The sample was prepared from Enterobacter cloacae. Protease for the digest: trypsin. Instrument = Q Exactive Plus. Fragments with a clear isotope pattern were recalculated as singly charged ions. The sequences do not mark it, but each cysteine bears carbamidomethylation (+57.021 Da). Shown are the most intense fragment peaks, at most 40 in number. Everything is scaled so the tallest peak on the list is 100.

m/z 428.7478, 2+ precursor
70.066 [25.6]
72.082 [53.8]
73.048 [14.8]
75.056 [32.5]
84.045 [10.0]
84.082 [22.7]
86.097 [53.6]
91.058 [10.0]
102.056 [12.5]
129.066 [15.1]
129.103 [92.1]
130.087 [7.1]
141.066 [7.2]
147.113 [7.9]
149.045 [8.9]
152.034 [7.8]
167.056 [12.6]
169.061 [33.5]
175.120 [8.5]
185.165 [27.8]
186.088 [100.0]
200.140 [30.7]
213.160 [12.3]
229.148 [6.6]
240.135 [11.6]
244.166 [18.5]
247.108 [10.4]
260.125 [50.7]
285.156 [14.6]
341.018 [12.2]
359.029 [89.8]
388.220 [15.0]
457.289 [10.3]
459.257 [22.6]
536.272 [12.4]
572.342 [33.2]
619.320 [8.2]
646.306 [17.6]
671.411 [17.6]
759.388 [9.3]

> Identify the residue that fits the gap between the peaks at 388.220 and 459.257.
Observed difference: 71.037. Matching residue: alanine (A). Residue mass: 71.037.

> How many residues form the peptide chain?
9 residues.

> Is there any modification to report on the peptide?
Nope.

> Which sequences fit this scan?
  GQVLAKPGS [99%]

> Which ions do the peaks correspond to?
70.066 P immonium, 72.082 V immonium, 84.045 Q-NH3 immonium, 84.082 K-NH3 immonium, 86.097 L/I immonium, 169.061 b2-NH3, 185.165 int VL-CO, 186.088 b2, 200.140 int AK, 213.160 int VL, 260.125 y3, 285.156 b3, 388.220 y4, 459.257 y5, 572.342 y6, 671.411 y7

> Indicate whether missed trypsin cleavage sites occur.
Zero missed sites.

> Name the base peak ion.
The ion observed at m/z 186.088 is b2. It represents the first 2 residues (GQ), charge 1+.

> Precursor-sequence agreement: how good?
Calc. m/z 428.7480, error -0.4 ppm.

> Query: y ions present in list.
y3, y4, y5, y6 and y7.